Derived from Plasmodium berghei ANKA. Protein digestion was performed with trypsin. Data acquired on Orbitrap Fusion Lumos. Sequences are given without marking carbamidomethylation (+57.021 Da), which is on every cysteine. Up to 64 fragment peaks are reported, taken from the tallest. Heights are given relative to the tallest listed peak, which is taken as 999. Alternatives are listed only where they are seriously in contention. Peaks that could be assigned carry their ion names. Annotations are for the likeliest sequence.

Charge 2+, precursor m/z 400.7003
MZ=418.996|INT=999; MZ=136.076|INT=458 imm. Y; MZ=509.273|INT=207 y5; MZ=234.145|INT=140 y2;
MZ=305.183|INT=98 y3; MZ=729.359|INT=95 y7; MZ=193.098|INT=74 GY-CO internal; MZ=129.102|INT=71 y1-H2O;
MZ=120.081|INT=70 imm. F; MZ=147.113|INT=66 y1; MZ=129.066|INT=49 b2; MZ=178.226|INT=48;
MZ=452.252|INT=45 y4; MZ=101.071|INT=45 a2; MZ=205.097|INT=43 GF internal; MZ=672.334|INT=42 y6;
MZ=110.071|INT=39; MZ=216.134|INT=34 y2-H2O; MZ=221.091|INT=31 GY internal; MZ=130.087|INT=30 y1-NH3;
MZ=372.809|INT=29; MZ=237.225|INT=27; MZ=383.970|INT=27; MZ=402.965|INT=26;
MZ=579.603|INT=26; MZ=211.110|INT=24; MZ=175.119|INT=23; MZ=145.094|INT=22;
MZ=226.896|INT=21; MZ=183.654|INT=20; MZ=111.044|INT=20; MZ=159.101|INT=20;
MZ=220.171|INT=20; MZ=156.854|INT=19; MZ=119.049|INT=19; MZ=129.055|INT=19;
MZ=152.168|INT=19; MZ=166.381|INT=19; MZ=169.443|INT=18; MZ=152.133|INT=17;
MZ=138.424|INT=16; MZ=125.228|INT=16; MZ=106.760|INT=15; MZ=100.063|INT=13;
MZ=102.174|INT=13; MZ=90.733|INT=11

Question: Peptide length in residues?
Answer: Peptide length = 8 residues.

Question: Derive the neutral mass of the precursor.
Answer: Neutral mass: 799.386 Da; formula: (m/z − 1.00728) × 2.

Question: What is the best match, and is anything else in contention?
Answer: AGYGFASK
Assignment confidence: confident